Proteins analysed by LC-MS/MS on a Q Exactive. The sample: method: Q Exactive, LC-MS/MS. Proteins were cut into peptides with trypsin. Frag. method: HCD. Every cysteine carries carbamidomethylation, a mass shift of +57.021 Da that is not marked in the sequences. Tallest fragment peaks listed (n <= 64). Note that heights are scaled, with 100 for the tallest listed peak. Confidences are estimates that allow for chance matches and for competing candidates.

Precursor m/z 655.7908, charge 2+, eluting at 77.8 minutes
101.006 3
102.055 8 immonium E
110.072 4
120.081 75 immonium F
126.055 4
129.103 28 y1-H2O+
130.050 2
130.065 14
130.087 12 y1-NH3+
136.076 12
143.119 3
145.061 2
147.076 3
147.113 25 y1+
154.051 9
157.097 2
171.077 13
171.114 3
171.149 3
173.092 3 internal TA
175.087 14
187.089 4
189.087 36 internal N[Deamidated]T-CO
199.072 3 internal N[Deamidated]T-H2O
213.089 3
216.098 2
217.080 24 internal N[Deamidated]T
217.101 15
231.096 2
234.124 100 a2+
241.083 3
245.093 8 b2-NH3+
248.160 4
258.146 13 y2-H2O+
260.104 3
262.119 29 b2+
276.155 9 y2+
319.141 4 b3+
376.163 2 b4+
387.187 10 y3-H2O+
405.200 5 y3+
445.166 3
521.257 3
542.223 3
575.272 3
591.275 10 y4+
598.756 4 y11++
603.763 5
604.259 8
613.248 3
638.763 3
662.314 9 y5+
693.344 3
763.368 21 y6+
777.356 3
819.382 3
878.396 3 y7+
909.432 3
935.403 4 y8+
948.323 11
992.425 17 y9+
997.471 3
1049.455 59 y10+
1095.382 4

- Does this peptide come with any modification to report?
  Yes, list deamidation on N6.

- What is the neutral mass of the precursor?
  A neutral mass of 1309.567 Da follows from (m/z − 1.00728) × 2.

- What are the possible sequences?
  NFGGGN[Deamidated]TAWEEK 99%

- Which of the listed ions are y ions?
  y1, y2, y3, y4, y5, y6, y7, y8, y9, y10 and y11.

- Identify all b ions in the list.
  b2, b3 and b4.